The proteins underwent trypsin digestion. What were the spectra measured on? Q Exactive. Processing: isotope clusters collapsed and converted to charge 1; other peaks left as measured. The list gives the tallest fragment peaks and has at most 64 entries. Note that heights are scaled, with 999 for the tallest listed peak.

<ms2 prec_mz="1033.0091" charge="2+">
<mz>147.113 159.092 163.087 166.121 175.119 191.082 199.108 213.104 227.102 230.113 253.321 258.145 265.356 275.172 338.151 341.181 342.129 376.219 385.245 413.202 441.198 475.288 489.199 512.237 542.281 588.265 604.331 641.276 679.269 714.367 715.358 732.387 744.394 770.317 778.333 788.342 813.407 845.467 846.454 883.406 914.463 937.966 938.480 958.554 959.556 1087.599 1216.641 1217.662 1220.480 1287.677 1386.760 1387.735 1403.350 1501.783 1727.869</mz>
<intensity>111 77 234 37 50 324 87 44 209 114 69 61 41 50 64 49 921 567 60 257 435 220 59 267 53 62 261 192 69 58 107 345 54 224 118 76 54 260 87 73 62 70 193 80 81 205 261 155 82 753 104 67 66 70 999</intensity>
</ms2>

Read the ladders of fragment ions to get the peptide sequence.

Charge 2+ and m/z 1033.0091 put the neutral mass of the precursor at 2064.004 Da.

Take water plus a proton (19.018) as the start and read the y series from the C-terminus:
y1 147.113: +128.095 = K
y2 275.172: +128.059 = Q
y3 376.219: +101.047 = T
y4 475.288: +99.069 = V
y5 604.331: +129.043 = E
y6 732.387: +128.056 = Q
y7 845.467: +113.080 = L/I
y8 958.554: +113.087 = L/I
y9 1087.599: +129.045 = E
y10 1216.641: +129.042 = E
y11 1287.677: +71.036 = A
y12 1386.760: +99.083 = V
y13 1501.783: +115.023 = D
y15 1727.869: +226.086 = possibly E + P (order not shown)
MH+ - last y ion: 337.14 = a gap, left open

b ions: N-terminus first, starting mass one proton (1.007):
b1 191.082: +190.075 = F with the terminal +43.01
b2 338.151: +147.069 = F
b? 679.269: +341.118 = a gap, left open
b? 778.333: +99.064 = V

What the steps support is [Carbamyl]-FF(226.086 Da)DVAEELLQEVTQK; they leave the rest open. Mass does not tell L from I, so L stands for either.

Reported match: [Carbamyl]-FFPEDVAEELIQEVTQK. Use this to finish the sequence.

226.086 = PE (calculated 226.095)
Whole peptide: calculated 2064.005 Da, measured 2064.004.

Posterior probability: 0.85
Labelled peaks:
147.113 → y1
275.172 → y2
376.219 → y3
475.288 → y4
604.331 → y5
732.387 → y6
845.467 → y7
958.554 → y8
1087.599 → y9
1216.641 → y10
1287.677 → y11
1386.760 → y12
1501.783 → y13
1727.869 → y15
937.966 → y16^2
191.082 → b1
338.151 → b2
679.269 → b5
778.333 → b6
258.145 → y2-NH3
715.358 → y6-NH3
163.087 → a1
199.108 → int PE-CO
227.102 → int PE
230.113 → int TQ
342.129 → int PED
441.198 → int PEDV
489.199 → int FPED
512.237 → int PEDVA
641.276 → int PEDVAE
959.556 → y8+i